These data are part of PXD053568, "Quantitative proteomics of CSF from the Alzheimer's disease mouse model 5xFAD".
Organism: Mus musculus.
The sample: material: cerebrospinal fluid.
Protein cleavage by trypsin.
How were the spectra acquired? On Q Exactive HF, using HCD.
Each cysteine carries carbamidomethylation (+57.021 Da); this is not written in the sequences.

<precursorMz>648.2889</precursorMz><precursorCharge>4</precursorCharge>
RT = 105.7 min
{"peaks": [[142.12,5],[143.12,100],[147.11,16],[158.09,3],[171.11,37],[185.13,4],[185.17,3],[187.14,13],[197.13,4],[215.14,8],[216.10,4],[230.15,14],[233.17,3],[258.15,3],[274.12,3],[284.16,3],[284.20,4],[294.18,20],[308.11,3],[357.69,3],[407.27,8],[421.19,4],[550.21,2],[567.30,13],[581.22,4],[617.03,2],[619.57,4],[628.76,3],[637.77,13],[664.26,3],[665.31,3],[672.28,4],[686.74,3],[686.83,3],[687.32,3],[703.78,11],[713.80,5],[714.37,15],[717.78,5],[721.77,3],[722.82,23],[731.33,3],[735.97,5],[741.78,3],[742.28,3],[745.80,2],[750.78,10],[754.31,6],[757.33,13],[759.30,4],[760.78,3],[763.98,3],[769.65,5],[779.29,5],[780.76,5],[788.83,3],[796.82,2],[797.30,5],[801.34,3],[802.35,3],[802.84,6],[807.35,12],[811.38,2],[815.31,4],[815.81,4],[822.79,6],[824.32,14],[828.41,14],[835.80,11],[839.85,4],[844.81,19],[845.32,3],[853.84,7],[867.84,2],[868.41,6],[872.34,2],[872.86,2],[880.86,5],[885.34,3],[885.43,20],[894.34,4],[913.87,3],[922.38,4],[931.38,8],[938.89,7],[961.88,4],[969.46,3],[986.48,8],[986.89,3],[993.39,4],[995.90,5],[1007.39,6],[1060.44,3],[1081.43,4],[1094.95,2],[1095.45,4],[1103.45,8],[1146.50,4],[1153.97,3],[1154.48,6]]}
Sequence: AVLTSQETLFGGSDCTGNFCLFK + a calcium ion in place of two protons (+37.947 Da) (site open) (confidence 90%)
Source protein: Serotransferrin (Tf, Q921I1) | Location: 619-641 | Observed mass: 2589.126 Da
Peak annotations: 143.12 (a2), 171.11 (b2), 885.43 (y7), 294.18 (y2), 147.11 (y1), 714.37 (y5), 824.32 (y14++), 828.41 (y6), 567.30 (y4), 187.14 (internal-LT-CO), 750.78 (y13++), 407.27 (y3), 215.14 (internal-LT), 986.48 (y8), 931.38 (y16++), 1103.45 (y19++), 868.41 (y7-NH3), 1154.48 (y20++ M+1), 995.90 (y17++), 880.86 (y15++), 1146.50 (y9), 815.81 (y14-NH3++), 421.19 (internal-FCL), 197.13 (internal-LT-H2O), 815.31 (y14-H2O++), 922.38 (y16-H2O++), 284.20 (b3), 216.10 (internal-SQ), 986.89 (y17-H2O++), 308.11 (internal-FC), 357.69 (y5++), 742.28 (y13-H2O++ M+1), 741.78 (y13-H2O++), 1153.97 (y20++), 274.12 (internal-CL), 969.46 (y8-NH3), 872.34 (y15-NH3++), 811.38 (y6-NH3)